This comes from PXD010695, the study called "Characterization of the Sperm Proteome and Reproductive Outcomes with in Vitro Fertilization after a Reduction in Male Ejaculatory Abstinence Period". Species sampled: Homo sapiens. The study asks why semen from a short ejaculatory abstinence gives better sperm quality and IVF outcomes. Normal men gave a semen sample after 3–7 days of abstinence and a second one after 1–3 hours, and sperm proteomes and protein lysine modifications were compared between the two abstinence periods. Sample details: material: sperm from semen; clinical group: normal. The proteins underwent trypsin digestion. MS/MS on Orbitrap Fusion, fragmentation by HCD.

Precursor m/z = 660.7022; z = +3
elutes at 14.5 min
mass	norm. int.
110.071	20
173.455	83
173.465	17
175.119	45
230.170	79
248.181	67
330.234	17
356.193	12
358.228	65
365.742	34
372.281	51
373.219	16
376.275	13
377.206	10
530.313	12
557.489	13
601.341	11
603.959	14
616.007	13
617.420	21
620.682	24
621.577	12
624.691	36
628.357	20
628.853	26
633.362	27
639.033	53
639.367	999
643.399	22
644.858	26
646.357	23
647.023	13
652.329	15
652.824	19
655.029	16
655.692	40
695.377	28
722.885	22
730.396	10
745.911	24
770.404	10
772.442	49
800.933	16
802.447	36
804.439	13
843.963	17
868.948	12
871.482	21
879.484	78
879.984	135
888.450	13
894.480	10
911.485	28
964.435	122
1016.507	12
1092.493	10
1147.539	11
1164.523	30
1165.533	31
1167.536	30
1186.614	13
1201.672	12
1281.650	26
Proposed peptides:
#1 (+229.16)-M(+15.99)ITTSGPTSEK(+229.16)PTR (prob. 90%)
Molecular formula: C78[13C]8H148N20[15N]2O28S
Error: +4.3 ppm
Matched intensity: 52%
Protein match: Mitogen-activated protein kinase kinase kinase 7 (MAP3K7, O43318)
Observed mass: 1979.085 Da
Order not shown by the fragments: G6-E10, P12-T13
Explained peaks:
- y1, 175.119
- y3, 373.219
- y4^2, 365.742
- y9, 1201.672
- y9^2, 601.341
- y10^2, 644.858
- y11^2, 695.377
- y12^2, 745.911
- y13^2, 802.447
- b1, 377.206
- b11^2, 804.439
- y3-NH3, 356.193
- b6-CH4SO, 772.442
- b10-CH4SO, 1186.614
- b12-H2O^2, 843.963
- b13-H2O^2, 894.480
- precursor-CH4SO^3, 639.367
- precursor-NH3^3, 655.029
- tag ion, 230.170